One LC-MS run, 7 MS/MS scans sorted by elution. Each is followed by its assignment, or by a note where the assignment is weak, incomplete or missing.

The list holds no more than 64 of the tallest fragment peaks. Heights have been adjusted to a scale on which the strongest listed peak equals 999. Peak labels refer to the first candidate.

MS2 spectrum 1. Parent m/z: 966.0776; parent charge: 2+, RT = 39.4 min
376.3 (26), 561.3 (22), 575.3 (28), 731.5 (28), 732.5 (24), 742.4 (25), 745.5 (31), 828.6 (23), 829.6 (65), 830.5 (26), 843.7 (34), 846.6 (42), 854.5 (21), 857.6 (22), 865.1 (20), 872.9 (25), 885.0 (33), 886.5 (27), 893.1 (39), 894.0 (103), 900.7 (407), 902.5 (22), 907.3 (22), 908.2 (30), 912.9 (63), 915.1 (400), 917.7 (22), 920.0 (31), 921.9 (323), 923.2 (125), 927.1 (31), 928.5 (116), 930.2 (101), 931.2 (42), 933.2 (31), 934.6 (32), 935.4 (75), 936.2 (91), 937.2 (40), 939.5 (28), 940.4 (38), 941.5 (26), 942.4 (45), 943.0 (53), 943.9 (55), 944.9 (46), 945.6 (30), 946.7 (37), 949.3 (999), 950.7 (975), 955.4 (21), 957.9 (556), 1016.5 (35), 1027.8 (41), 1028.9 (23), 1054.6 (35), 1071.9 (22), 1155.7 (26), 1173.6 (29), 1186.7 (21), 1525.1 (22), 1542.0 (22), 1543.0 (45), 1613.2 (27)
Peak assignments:
m/z 900.7: y9
m/z 886.5: b7
m/z 1525.1: b14
m/z 939.5: b8-H2O
Proposed sequence: [+229.1629]-ISASRAAAARLVGAAASR picked at isotope +3 - unlikely

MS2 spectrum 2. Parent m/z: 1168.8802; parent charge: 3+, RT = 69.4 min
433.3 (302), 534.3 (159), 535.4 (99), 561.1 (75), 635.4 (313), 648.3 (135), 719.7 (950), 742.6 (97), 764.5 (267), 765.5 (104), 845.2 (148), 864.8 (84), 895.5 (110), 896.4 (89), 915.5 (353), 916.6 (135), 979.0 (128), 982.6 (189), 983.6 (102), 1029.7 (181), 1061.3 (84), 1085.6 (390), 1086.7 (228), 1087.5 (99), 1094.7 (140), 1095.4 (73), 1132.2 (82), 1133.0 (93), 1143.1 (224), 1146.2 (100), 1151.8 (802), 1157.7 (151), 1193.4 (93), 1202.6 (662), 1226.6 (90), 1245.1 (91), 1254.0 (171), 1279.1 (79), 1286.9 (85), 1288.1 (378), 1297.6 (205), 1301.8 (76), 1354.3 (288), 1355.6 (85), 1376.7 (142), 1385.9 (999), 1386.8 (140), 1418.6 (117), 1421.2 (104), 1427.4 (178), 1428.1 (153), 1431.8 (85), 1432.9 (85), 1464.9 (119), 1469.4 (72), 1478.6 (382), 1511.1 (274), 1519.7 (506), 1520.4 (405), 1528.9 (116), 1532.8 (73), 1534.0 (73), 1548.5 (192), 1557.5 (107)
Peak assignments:
m/z 433.3: y2
m/z 534.3: y3
m/z 635.4: y4
m/z 764.5: y5
m/z 895.5: y6
m/z 982.6: y7
m/z 1226.6: y9
m/z 1355.6: y10
m/z 742.6: y11++
m/z 561.1: b3
m/z 648.3: b4
m/z 915.5: b7
m/z 1085.6: b8
m/z 765.5: y5 M+1
m/z 916.6: b7 M+1
m/z 983.6: y7 M+1
m/z 1086.7: b8 M+1
Proposed sequence: [+229.1629]-DSESAPVK[+42.0106]GGTM[+15.9949]TDLDEQEDESMETTGK[+229.1629] picked at isotope +1 - likely

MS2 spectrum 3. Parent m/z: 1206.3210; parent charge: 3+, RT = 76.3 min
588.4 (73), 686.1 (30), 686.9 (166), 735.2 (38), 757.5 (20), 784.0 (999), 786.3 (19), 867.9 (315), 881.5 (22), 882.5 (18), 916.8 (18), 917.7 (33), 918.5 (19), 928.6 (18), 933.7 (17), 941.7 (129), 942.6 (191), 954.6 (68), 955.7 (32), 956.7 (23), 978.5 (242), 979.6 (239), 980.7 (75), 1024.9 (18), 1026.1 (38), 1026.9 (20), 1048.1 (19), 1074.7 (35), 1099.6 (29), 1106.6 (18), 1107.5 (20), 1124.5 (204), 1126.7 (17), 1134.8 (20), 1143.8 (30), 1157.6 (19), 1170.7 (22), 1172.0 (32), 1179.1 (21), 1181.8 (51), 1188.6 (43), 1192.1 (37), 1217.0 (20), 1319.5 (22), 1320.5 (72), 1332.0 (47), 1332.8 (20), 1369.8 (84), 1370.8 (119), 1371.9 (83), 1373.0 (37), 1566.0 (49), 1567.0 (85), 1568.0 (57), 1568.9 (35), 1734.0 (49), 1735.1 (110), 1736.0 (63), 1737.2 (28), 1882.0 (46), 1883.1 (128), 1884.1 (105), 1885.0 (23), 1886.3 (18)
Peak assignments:
m/z 881.5: y9
m/z 978.5: y10
m/z 735.2: y15++
m/z 1566.0: y16
m/z 1734.0: y18
m/z 867.9: y18++
m/z 954.6: b7
m/z 1369.8: b11
m/z 1882.0: b16
m/z 941.7: b16++
m/z 1319.5: b24++
m/z 1181.8: b10-H2O
m/z 955.7: b7 M+1
Proposed sequence: [+229.1629]-TQPPTTVSTGK[+42.0106]PTSQVPAPPPPAQPPPAAVEAAR picked at isotope +2 - probable
Mods: a TMT 6/10/11-plex tag on the N-terminus and acetylation on K11

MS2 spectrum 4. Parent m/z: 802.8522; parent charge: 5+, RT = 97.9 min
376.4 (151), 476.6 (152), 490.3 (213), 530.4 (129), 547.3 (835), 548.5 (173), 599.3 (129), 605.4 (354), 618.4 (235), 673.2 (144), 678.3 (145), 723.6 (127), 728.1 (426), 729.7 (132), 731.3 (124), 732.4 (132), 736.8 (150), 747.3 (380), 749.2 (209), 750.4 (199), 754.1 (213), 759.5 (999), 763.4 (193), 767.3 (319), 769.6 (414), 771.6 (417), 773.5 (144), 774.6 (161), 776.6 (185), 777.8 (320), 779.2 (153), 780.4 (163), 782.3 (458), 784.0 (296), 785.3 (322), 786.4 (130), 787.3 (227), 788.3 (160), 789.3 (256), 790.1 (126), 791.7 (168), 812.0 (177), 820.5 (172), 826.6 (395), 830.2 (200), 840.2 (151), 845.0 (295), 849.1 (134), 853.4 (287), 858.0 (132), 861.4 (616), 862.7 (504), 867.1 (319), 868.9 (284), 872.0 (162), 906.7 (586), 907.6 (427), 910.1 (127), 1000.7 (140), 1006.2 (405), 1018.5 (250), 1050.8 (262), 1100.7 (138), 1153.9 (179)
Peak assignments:
m/z 376.4: y1
m/z 490.3: y2
m/z 547.3: y3
m/z 618.4: y4
m/z 749.2: y5
m/z 820.5: y6
m/z 1000.7: y18++
m/z 861.4: b7
m/z 906.7: b14++
m/z 732.4: y5-NH3
m/z 530.4: y3-NH3 or a4
m/z 548.5: y3 M+1
Proposed sequence: [+229.1629]-GIASTSDPPTANIK[+229.1629]PTPVVSTPSK[+42.0106]VTAAAMAGNK[+229.1629] picked at isotope +1 - probable
Mods: a TMT 6/10/11-plex tag on the N-terminus, a TMT 6/10/11-plex tag on K14, acetylation on K24 and a TMT 6/10/11-plex tag on K34
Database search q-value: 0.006

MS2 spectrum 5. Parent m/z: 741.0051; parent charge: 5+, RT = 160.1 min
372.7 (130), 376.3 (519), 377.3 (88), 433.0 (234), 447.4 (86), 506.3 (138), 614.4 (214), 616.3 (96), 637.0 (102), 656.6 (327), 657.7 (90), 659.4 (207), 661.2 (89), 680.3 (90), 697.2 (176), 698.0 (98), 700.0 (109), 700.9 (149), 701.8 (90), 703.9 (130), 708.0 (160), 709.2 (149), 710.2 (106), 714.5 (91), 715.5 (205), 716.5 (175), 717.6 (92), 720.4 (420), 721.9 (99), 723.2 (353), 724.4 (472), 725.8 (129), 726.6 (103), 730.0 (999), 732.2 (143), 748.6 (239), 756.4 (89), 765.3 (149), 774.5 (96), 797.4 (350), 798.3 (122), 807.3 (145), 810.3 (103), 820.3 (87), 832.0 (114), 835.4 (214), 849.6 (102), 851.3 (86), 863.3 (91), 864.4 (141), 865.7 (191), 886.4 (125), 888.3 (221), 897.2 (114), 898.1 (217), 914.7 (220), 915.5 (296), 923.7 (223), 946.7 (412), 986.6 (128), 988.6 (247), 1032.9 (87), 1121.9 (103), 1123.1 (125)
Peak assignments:
m/z 914.7: y13++
m/z 1121.9: y17++
m/z 797.4: y18+++
m/z 614.4: b4
m/z 376.3: b5++
m/z 864.4: b6
m/z 433.0: b6++
m/z 506.3: b7++
m/z 656.6: b9++
m/z 730.0: b10++
Proposed sequence: [+229.1629]-EAALHIFWNFPGIFGNQQQHYLDVIK[+229.1629]R picked at isotope +1 - possible; alternatively [+229.1629]-EAALHIFWNFPGIFGNQQ[+0.9840]QHYLDVIK[+229.1629]R - unlikely; alternatively [+229.1629]-EAALHIFWNFPGIFGNQ[+0.9840]QQHYLDVIK[+229.1629]R - unlikely; alternatively [+229.1629]-EAALHIFWNFPGIFGN[+0.9840]QQQHYLDVIK[+229.1629]R - unlikely

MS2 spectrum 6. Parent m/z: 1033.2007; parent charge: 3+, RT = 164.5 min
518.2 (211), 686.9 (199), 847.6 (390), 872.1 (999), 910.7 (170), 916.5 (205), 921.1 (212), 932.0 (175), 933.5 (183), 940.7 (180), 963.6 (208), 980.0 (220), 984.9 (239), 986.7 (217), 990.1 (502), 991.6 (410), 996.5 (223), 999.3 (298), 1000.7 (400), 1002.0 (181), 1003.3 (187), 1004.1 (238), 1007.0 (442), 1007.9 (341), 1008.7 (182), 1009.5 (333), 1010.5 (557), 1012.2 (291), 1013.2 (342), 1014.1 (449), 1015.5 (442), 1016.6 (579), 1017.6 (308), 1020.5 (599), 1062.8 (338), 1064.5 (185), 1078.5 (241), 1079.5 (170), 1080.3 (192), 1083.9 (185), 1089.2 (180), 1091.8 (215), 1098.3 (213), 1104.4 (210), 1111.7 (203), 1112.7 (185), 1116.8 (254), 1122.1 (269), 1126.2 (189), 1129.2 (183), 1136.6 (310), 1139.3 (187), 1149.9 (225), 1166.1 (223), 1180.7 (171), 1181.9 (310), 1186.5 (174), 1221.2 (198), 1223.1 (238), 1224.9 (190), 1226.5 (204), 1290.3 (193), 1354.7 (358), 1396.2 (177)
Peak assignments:
m/z 518.2: y4
m/z 847.6: y7
m/z 1180.7: y9
m/z 1354.7: y11
m/z 916.5: b6
m/z 872.1: b13++
m/z 1290.3: b20++
m/z 1116.8: b17-H2O++
Proposed sequence: [+229.1629]-ELTTEIDNNIEQISSYK[+42.0106]SEITELR picked at isotope +1 - probable
Mods: a TMT 6/10/11-plex tag on the N-terminus and acetylation on K17
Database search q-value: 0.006

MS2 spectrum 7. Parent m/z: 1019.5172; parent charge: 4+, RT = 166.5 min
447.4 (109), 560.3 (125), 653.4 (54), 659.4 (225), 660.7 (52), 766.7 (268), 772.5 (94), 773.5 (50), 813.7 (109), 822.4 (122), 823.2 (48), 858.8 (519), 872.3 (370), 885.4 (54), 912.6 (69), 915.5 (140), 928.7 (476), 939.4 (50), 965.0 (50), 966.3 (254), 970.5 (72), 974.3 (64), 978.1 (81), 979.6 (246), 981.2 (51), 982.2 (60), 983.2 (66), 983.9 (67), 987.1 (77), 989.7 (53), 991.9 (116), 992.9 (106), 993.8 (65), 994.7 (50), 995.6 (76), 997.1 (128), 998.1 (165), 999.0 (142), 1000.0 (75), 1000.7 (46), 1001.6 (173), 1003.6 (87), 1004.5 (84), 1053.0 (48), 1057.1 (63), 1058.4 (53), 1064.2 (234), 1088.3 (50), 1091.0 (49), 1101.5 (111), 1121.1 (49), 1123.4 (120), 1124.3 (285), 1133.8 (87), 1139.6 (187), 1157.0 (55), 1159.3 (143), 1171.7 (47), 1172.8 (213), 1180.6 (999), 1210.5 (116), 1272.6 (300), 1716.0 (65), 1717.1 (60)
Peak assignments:
m/z 447.4: y4
m/z 560.3: y5
m/z 659.4: y6
m/z 772.5: y7
m/z 885.4: y8
m/z 858.8: y16++
m/z 915.5: y17++
m/z 822.4: b13++
m/z 872.3: b14++
m/z 928.7: b15++
m/z 1123.4: b19++
m/z 1180.6: b20++
m/z 1272.6: b22++
m/z 1101.5: y21-H2O++
m/z 1057.1: b18-H2O++
m/z 773.5: y7 M+1
Proposed sequence: [+229.1629]-VMDMLHSMGPDTVVITSSDLPSPQ[+0.9840]GSNYLIVLGSQR - unlikely; alternatively [+229.1629]-VMDMLHSMGPDTVVITSSDLPSPQGSN[+0.9840]YLIVLGSQR - unlikely; alternatively [+229.1629]-VMDMLHSMGPDTVVITSSDLPSPQGSNYLIVLGSQR picked at isotope +1 - unlikely

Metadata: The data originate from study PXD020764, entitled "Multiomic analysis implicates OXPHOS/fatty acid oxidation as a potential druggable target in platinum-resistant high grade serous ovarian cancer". The biological source of the sample is Homo sapiens. Sample conditions: material: cells; health: high grade serous ovarian cancer; extract: acetyl-lysine peptide enrichment (acetylome); multiplexed conditions: cell line pairs (platinum-sensitive and resistant), carboplatin 8 h, 24 h or vehicle, plus bridge channel. Digestion was done with trypsin. Acquisition details: instrument Orbitrap Fusion, fragmentation CID. Fragment tolerance: 0.5 m/z.